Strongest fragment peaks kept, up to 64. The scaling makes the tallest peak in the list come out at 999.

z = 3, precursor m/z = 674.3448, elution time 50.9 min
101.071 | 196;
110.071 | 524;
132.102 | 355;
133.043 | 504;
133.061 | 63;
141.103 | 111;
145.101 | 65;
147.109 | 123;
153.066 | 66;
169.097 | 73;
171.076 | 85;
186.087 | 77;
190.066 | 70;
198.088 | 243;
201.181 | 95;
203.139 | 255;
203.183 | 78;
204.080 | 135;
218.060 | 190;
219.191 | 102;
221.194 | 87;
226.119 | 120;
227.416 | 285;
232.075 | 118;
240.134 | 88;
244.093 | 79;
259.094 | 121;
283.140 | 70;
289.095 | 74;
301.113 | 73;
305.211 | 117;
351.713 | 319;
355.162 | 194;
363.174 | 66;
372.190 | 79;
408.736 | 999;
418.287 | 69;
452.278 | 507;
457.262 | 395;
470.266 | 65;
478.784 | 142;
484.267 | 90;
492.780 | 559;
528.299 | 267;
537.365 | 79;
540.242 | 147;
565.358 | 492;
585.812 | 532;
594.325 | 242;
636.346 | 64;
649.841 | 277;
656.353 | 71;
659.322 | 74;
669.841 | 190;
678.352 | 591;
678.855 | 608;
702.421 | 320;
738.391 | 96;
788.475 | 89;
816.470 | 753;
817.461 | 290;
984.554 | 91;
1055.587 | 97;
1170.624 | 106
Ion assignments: 132.102 [y1 +L]; 203.139 [y2 +A]; 363.174 [y3 +C[+57.0215]]; 452.278 [b1 +[+304.2054]-F]; 565.358 [b2 +L]; 702.421 [b3 +H]; 351.713 [b3²⁺]; 816.470 [b4 +N]; 408.736 [b4²⁺]; 457.262 [b5²⁺ +P]; 984.554 [b6 +A]; 492.780 [b6²⁺]; 1055.587 [b7 +A]; 528.299 [b7²⁺]; 1170.624 [b8 +D]; 585.812 [b8²⁺]; 649.841 [b9²⁺ +Q]; 678.352 [b10²⁺ +G]; 484.267 [b6-NH3²⁺]; 669.841 [b10-NH3²⁺]; 537.365 [a2]; 788.475 [a4]; 141.103 [int(PA-CO)]; 169.097 [int(PA)]; 186.087 [int(QG)]; 204.080 [int(C[+57.0215]A-CO)]; 218.060 [int(GC[+57.0215])]; 232.075 [int(C[+57.0215]A)]; 240.134 [int(PAA)]; 244.093 [int(DQ)]; 283.140 [int(NPA)]; 289.095 [int(GC[+57.0215]A)]; 301.113 [int(DQG)]; 355.162 [int(PAAD)]; 540.242 [int(PAADQG)]; 101.071 [imm. Q]; 110.071 [imm. H]; 133.043 [imm. C(cam)]; 305.211 [cleaved tag]; 678.855 [b10²⁺ 13C]
Likeliest peptide: [+304.2054]-FLHNPAADQGFVGC[+57.0215]AL
Probability correct: 99%
Chemical formula: C84[13C]7H137N24[15N]O25S
Share of listed intensity explained: 79%
Cleavages seen: 13 of 15
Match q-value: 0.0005
Neutral mass: 2020.013 Da

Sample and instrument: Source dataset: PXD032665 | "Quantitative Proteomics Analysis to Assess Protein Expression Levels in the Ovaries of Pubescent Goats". Species sampled: Capra hircus. Sample details: strain: Anhui white goat; material: ovary; itraq mix: prepubertal and pubertal ovaries. Digestion protease: trypsin. Instrument | Q Exactive HF.